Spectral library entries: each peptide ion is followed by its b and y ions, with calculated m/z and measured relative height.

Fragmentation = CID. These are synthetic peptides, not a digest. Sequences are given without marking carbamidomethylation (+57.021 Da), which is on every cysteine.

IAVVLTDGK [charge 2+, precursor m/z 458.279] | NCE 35
185.13(35) <b2>
204.13(4) <y2>
284.20(24) <b3>
319.16(6) <y3>
366.22(17) <y7++>
383.27(18) <b4>
420.21(20) <y4>
496.35(12) <b5>
533.29(44) <y5>
597.40(3) <b6>
632.36(59) <y6>
712.42(4) <b7>
731.43(100) <y7>
802.47(13) <y8>

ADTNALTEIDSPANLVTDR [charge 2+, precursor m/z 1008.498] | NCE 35
391.19(16) <y3>
402.16(2) <b4>
473.20(5) <b5>
490.26(12) <y4>
586.28(13) <b6>
603.35(8) <y5>
687.33(7) <b7>
715.86(1) <y13++>
717.39(10) <y6>
772.40(1) <y14++>
788.43(5) <y7>
807.92(2) <y15++>
816.37(20) <b8>
864.94(1) <y16++>
885.48(74) <y8>
915.47(4) <y17++>
929.46(31) <b9>
972.51(73) <y9>
1044.48(18) <b10>
1087.54(100) <y10>
1131.52(22) <b11>
1200.62(59) <y11>
1299.61(5) <b13>
1329.66(36) <y12>
1413.65(7) <b14>
1430.71(48) <y13>
1526.73(11) <b15>
1543.80(15) <y14>
1614.83(3) <y15>
1625.80(12) <b16>
1726.85(2) <b17>
1841.88(3) <b18>

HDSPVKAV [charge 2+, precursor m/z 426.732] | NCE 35
189.12(28) <y2>
253.09(38) <b2>
317.22(17) <y3>
332.67(16) <b6++>
340.13(10) <b3>
368.19(100) <b7++>
513.34(8) <y5>
536.25(66) <b5>
600.37(29) <y6>
664.34(63) <b6>
715.40(14) <y7>

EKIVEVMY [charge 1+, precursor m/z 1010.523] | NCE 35
313.12(1) <y2>
371.23(9) <b3>
412.19(1) <y3>
470.30(16) <b4>
541.23(2) <y4>
599.34(21) <b5>
640.30(3) <y5>
698.41(73) <b6>
753.39(6) <y6>
829.45(100) <b7>
881.48(3) <y7>

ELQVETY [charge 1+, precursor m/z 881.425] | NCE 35
283.13(11) <y2>
371.19(31) <b3>
412.17(6) <y3>
470.26(29) <b4>
511.24(31) <y4>
599.30(71) <b5>
639.30(11) <y5>
700.35(100) <b6>
752.38(6) <y6>